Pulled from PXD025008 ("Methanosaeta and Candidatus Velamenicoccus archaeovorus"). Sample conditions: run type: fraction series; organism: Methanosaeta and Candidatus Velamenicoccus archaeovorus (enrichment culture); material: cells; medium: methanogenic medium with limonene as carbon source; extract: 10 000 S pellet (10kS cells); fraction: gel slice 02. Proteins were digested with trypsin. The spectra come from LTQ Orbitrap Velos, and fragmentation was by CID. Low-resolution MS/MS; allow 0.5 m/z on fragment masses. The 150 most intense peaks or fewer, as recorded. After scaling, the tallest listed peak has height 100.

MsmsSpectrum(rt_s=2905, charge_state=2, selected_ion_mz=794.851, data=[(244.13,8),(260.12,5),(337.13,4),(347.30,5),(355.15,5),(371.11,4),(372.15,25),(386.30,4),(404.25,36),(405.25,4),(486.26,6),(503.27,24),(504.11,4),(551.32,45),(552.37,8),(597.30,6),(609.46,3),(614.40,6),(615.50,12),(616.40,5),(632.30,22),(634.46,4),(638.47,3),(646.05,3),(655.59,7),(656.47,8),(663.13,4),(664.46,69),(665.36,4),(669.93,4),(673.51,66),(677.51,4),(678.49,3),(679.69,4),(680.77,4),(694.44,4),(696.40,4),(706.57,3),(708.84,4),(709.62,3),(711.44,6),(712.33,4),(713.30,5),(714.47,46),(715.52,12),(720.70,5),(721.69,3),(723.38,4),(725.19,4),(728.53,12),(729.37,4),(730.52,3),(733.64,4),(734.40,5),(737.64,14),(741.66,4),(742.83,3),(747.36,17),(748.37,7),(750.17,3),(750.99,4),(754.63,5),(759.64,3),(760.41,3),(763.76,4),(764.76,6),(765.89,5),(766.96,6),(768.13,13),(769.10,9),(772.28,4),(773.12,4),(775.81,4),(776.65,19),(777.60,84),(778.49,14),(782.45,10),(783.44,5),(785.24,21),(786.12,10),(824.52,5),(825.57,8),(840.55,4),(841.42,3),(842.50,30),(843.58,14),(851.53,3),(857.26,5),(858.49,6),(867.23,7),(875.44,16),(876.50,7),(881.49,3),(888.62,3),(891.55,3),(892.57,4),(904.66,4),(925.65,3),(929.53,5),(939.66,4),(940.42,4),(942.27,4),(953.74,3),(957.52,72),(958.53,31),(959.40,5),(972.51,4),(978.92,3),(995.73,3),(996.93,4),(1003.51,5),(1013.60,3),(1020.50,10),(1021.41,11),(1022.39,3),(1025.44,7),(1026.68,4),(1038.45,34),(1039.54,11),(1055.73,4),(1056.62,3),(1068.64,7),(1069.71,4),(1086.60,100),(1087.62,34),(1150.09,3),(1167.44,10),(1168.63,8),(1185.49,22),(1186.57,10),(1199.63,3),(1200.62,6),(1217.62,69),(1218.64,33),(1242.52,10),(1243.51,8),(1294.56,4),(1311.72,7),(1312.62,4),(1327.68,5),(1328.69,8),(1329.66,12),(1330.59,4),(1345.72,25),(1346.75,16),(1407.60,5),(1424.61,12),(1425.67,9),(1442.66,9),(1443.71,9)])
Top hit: DQQMEDQYFGSIK
Match confidence: very strong, 99%
Could also be: nothing close
Calculated monoisotopic mass: 1587.6875 Da
Matched intensity: 63%
Bonds covered: 12 of 12
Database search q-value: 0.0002
Neutral mass: 1587.687 Da
Explained peaks:
  244.13 b2
  347.30 y3
  355.15 b3-NH3
  372.15 b3
  386.30 y4-H2O
  404.25 y4
  405.25 y4 13C
  486.26 b4-NH3
  503.27 b4
  504.11 b4 13C
  551.32 y5
  552.37 y5 13C
  632.30 b5
  673.51 y11++
  696.40 y6-H2O
  714.47 y6
  715.52 y6 13C
  728.53 y12-H2O++
  737.64 y12++
  747.36 b6
  748.37 b6 13C
  824.52 y7-H2O
  825.57 y7-NH3
  842.50 y7
  843.58 y7 13C
  875.44 b7
  876.50 b7 13C
  957.52 y8
  958.53 y8 13C
  1020.50 b8-H2O
  1021.41 b8-NH3
  1022.39 b8-NH3 13C
  1038.45 b8
  1039.54 b8 13C
  1068.64 y9-H2O
  1069.71 y9-H2O 13C
  1086.60 y9
  1087.62 y9 13C
  1167.44 b9-H2O
  1168.63 b9-H2O 13C
  1185.49 b9
  1186.57 b9 13C
  1199.63 y10-H2O
  1200.62 y10-NH3
  1217.62 y10
  1218.64 y10 13C
  1242.52 b10
  1243.51 b10 13C
  1327.68 y11-H2O
  1328.69 y11-NH3
  1329.66 b11
  1330.59 b11 13C
  1345.72 y11
  1346.75 y11 13C
  1424.61 b12-H2O
  1442.66 b12
  1443.71 b12 13C